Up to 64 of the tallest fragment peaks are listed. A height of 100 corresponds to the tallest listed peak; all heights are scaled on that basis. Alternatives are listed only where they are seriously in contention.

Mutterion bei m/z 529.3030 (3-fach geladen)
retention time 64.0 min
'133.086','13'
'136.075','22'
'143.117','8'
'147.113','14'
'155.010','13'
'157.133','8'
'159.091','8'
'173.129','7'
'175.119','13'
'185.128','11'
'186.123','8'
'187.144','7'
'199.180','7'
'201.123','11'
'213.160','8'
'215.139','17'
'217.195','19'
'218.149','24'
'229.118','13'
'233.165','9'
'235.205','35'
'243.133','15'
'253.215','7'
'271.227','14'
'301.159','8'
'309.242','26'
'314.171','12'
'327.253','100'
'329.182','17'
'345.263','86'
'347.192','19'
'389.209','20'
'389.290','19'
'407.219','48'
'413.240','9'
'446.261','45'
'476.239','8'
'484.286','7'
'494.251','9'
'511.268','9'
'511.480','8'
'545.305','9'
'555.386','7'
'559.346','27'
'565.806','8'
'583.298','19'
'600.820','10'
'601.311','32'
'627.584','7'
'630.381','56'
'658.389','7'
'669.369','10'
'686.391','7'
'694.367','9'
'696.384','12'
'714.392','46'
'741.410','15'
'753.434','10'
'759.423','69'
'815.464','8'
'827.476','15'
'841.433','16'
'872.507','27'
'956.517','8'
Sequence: [Carbamidomethyl]-KWQTLIEAIVEAK (confidence 70%) / K[Carbamidomethyl]WQTLIEAIVEAK (confidence 20%)
The site of the modification is ambiguous.
Taxon: Drosophila melanogaster
Assignments (best match): {"147.113": "y1+", "157.133": "int. AI-CO", "159.091": "W immonium", "185.128": "int. AI", "186.123": "b1+", "187.144": "int. TL-CO", "201.123": "y2-NH3+", "213.160": "int. IV", "215.139": "int. TL", "218.149": "y2+", "229.118": "int. VE", "243.133": "int. IE", "301.159": "b4++", "314.171": "int. IEA", "329.182": "y3-H2O+", "347.192": "y3+", "413.240": "int. EAIV", "446.261": "y4+", "559.346": "y5+", "583.298": "b4-H2O+", "601.311": "b4+", "630.381": "y6+", "696.384": "b5-H2O+", "714.392": "b5+", "741.410": "y7-H2O+", "759.423": "y7+", "827.476": "b6+", "872.507": "y8+", "956.517": "b7+"}

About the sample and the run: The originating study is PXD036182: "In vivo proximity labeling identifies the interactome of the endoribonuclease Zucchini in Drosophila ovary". The biological material was derived from Drosophila melanogaster. Sample conditions: material: ovary; genotype: transgenic Zucchini-TurboID; treatment: bait: Zucchini-TurboID; extract: streptavidin-enriched biotinylated peptides. Protease used: trypsin. Mass spectrometer: Orbitrap Eclipse. Fragmentation method: HCD.